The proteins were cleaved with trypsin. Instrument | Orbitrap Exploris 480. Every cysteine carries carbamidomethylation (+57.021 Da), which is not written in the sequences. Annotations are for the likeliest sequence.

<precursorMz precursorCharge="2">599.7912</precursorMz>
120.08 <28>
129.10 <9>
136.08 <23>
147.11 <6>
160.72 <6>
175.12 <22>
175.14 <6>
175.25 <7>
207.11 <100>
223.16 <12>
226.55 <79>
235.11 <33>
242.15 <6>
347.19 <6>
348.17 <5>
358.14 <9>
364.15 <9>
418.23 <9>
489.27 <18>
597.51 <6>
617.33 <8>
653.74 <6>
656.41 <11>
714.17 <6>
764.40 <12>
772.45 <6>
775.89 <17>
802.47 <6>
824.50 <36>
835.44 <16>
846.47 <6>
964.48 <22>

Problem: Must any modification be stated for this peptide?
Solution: Modifications to report: none.

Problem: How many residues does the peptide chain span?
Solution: The peptide is 11 residues long.

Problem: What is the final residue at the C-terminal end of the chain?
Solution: Lysine, written K.

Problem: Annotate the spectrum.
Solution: y1 (147.11), y3 (347.19), y4 (418.23), y5 (489.27), y6 (617.33), y7 (764.40), y8 (835.44), y9 (964.48), b2 (235.11), b3 (364.15), y1-H2O (129.10), a2 (207.11), immonium F (120.08)

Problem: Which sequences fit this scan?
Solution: SFEAFQAAAEK, 0.99

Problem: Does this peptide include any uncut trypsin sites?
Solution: No.

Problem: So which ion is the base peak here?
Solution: m/z 207.11 corresponds to a2, i.e. the first 2 residues (SF), charge 1+, minus CO.

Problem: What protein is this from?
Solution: Phytocyanin domain-containing protein (FOMPIDRAFT_1022156, S8EG36, Fomitopsis schrenkii), residues 131 to 141.

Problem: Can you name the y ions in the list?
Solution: y1, y3, y4, y5, y6, y7, y8 and y9.